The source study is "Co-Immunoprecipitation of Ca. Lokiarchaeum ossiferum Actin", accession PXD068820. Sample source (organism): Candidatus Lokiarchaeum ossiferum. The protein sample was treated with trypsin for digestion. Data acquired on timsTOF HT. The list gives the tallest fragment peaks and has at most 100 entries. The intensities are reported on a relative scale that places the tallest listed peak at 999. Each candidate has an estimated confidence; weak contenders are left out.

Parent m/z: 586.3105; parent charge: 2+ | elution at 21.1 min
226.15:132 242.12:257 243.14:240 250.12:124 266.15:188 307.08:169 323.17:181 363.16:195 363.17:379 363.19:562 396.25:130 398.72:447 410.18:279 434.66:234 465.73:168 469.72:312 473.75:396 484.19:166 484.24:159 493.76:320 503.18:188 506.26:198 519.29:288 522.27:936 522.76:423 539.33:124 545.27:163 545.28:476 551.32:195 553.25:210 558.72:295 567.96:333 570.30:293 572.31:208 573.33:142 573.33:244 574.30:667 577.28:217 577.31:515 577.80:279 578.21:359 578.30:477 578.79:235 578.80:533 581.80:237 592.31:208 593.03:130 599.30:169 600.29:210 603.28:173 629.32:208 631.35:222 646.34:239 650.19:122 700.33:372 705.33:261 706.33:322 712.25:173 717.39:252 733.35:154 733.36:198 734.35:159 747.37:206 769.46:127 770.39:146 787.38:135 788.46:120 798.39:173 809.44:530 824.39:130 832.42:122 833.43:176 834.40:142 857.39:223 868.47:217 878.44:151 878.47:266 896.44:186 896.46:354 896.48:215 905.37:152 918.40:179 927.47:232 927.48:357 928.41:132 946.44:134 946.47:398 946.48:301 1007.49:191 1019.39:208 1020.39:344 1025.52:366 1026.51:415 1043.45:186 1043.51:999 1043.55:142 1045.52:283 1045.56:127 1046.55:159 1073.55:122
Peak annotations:
363.19,y3 +SEK
573.33,y5 +PL
733.35,y6 +C[Carbamidomethyl]
832.42,y7 +V
946.47,y8 +N
1043.51,y9 +P
522.27,y9++
599.30,b5
809.44,b7 +PL
896.46,b8 +S
1025.52,b9 +E
1026.51,y9-NH3
323.17,b3-NH3
878.47,b8-H2O
1007.49,b9-H2O
577.31,p-H2O++
577.80,p-NH3++
Suggested sequence: KPNVC[Carbamidomethyl]PLSEK 0.99
Modifications: carbamidomethylation on C5
Calculated monoisotopic mass: 1170.6067 Da
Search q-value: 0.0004
Species: Candidatus Lokiarchaeum
Observed mass: 1170.606 Da
Order not fixed by the main ion series: P6-L7